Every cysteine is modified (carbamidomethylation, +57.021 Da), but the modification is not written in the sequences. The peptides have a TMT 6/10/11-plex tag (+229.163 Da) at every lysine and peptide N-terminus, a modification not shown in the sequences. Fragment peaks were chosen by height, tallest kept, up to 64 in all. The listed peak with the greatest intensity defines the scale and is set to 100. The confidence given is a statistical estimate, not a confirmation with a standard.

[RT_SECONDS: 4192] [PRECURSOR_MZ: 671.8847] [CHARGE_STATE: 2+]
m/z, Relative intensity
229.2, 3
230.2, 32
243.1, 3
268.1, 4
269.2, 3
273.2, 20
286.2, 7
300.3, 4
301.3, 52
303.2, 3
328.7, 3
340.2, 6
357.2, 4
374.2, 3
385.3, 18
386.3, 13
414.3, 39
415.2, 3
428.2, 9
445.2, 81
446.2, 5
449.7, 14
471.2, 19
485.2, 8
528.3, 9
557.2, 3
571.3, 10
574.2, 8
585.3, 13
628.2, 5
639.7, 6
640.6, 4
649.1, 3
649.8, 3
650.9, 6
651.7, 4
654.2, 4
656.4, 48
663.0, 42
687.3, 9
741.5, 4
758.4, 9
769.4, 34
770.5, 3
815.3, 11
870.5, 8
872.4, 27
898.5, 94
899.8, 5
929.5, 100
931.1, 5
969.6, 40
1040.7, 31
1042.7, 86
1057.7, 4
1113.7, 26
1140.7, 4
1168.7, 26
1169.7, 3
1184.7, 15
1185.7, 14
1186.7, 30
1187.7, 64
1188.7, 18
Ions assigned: 303.2 = y2, 374.2 = y3, 445.2 = y4, 574.2 = y5, 687.3 = y6, 758.4 = y7, 815.3 = y8, 872.4 = y9, 929.5 = y10, 1042.7 = y11, 301.3 = b1, 414.3 = b2, 471.2 = b3, 528.3 = b4, 585.3 = b5, 656.4 = b6, 769.4 = b7, 898.5 = b8, 969.6 = b9, 1040.7 = b10, 1168.7 = b11, 286.2 = y2-NH3, 357.2 = y3-NH3, 428.2 = y4-NH3, 273.2 = a1, 1140.7 = a11, 663.0 = parent-H2O++, 415.2 = b2 isotope, 446.2 = y4 isotope, 770.5 = b7 isotope, 1169.7 = b11 isotope
Suggested sequence: ALGGGALEAAQR
How sure: near certain, 99%
Modifications: only the fixed ones | Calculated monoisotopic mass: 1341.7568 Da | Error: -1.4 ppm | Intensity explained: 70% | Bond coverage: 11 of 11 | Protein: Hect e3 ubiquitin (PAPYR_5611, A0ABQ8UHC6) | Organism: Paratrimastix pyriformis | Neutral mass: 1341.755 Da

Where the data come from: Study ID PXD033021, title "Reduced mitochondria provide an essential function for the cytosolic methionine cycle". Source species: Paratrimastix pyriformis. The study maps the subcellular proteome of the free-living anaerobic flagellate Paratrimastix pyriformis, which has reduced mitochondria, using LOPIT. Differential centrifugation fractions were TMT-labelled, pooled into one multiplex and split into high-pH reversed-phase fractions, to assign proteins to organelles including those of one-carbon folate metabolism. The sample: material: cells; tmt channels: differential centrifugation subcellular fractions (LOPIT). For digestion, trypsin was used. Instrument = Orbitrap Fusion; fragmentation = CID. Expect fragment mass errors of up to 0.5 m/z.